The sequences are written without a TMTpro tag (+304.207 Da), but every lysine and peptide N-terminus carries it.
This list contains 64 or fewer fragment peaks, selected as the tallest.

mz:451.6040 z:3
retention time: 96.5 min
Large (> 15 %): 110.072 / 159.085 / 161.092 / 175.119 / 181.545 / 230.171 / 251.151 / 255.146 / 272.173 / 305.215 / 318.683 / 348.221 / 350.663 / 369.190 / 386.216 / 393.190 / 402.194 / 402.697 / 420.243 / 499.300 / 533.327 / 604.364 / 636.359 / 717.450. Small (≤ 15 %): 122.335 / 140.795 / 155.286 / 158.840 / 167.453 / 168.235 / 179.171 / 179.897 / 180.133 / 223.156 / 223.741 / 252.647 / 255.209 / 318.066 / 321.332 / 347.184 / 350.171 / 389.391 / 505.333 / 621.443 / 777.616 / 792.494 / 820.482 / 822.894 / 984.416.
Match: DIALHLNPR - low; DIALHINPR - low
Measured neutral mass: 1351.790 Da
Annotation under the best match: y1 = 175.119, y2 = 272.173, y3 = 386.216, y4 = 499.300, y5 = 636.359, y5++ = 318.683, y7 = 820.482, b1 = 420.243, b2 = 533.327, b3 = 604.364, b4 = 717.450, y2-NH3 = 255.146, y3-NH3 = 369.190, a2 = 505.333, internal-LH-CO = 223.156, internal-LH = 251.151, imm. H = 110.072, tag ion = 305.215

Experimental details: Organism(s): Mus musculus. Cortex synaptic (Triton-insoluble) fraction; urea/thiourea extraction, barocycler trypsin digestion, TMTpro 16plex labelling, high-pH reversed-phase fractionation with concatenation; nanoLC C18 on Orbitrap Eclipse with FAIMS (CV -45/-60/-75), HCD MS2. The sample: strain: Ts65Dn x B6C3F1 offspring; material: cerebral cortex synaptic fraction; extract: Triton-insoluble synaptic fraction. Peptides were produced with trypsin as the protease.